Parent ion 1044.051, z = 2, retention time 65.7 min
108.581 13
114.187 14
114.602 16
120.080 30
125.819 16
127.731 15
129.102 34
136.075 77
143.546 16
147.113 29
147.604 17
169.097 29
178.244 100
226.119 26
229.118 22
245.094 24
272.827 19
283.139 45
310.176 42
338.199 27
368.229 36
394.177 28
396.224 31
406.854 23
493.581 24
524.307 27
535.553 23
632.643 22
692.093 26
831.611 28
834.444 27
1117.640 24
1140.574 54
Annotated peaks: y1 147.113; y2 310.176; y4 524.307; y6 834.444; b2 169.097; b3 226.119; b4 283.139; b5 396.224; b12 1140.574; y1-H2O 129.102; a5 368.229; imm. F 120.080; imm. Y 136.075
Call: PAGGINTVMDAIIFYTIYK
Certainty: near certain, 99%
Modifications: none; Chemical formula: C98H151N21O27S; Monoisotopic mass: 2086.0809 Da; Explained intensity: 49%; Bonds covered: 9 of 18

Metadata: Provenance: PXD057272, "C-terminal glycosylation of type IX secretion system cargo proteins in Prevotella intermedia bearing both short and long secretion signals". Material from Prevotella intermedia ATCC 25611 = DSM 20706 was analysed. The study characterises C-terminal glycosylation and signal cleavage of type IX secretion system cargo proteins in Prevotella intermedia, which carry short or long C-terminal signal domains. Membrane and outer membrane vesicle fractions were partially deglycosylated, separated by SDS-PAGE into gel segments and analysed by LC-MS/MS; culture fluid proteins below 10 kDa were analysed to locate cleavage sites. The sample: strain: ATCC 25611; medium: brain-heart infusion and tryptic soy broth with hemin, vitamin K and cysteine; time: 24 h growth. Peptides were produced with trypsin as the protease. The data come from Orbitrap Fusion Lumos.